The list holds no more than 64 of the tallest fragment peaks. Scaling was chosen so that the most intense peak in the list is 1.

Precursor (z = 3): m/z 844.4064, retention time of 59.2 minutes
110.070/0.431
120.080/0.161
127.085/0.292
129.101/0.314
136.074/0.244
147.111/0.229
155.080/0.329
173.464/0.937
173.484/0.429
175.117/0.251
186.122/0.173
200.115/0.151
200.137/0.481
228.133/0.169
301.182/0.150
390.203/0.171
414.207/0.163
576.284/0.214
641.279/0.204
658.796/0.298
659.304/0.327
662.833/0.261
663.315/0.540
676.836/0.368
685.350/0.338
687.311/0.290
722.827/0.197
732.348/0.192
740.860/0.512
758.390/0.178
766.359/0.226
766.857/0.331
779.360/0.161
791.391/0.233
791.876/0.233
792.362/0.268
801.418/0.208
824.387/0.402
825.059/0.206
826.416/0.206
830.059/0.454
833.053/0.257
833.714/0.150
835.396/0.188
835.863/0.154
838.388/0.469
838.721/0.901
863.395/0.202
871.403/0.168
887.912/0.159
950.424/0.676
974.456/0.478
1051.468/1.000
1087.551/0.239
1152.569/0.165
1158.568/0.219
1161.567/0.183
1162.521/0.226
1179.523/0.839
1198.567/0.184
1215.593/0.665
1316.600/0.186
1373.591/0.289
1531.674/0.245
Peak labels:
| m/z | ion |
|---|---|
| 175.117 | y1 +R |
| 390.203 | y4 +GTG |
| 576.284 | y5 +W |
| 663.315 | y6 +S |
| 792.362 | y7 +E |
| 863.395 | y8 +A |
| 950.424 | y9 +S |
| 1051.468 | y10 +T |
| 1179.523 | y11 +Q |
| 1316.600 | y12 +H |
| 658.796 | y12(2+) |
| 1373.591 | y13 +G |
| 687.311 | y13(2+) |
| 722.827 | y14(2+) +A |
| 779.360 | y15(2+) +L |
| 200.115 | b1 +[Carbamyl]-R |
| 758.390 | b6 |
| 974.456 | b8 +SE |
| 1087.551 | b9 +L |
| 1158.568 | b10 +A |
| 1215.593 | b11 +G |
| 676.836 | b12(2+) +H |
| 740.860 | b13(2+) +Q |
| 791.391 | b14(2+) +T |
| 1162.521 | y11-NH3 |
| 835.396 | y16-NH3(2+) |
| 414.207 | b7-H2O(2+) |
| 1198.567 | b11-NH3 |
| 732.348 | b13-NH3(2+) |
| 838.388 | precursor-H2O(3+) |
| 838.721 | precursor-NH3(3+) |
| 110.070 | imm(H) |
| 136.074 | imm(Y) |
Best match: [Carbamyl]-RQPYAVSELAGHQTSAESWGTGR 35%
Measured neutral mass: 2530.197 Da

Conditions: The sample was prepared from Labeo rohita. Recorded for this sample: material: intestine tissue; treatment: vehicle (PBS injection); time: 48 hours post infection. Cleavage enzyme: trypsin. Acquisition details: instrument Orbitrap Fusion, fragmentation HCD.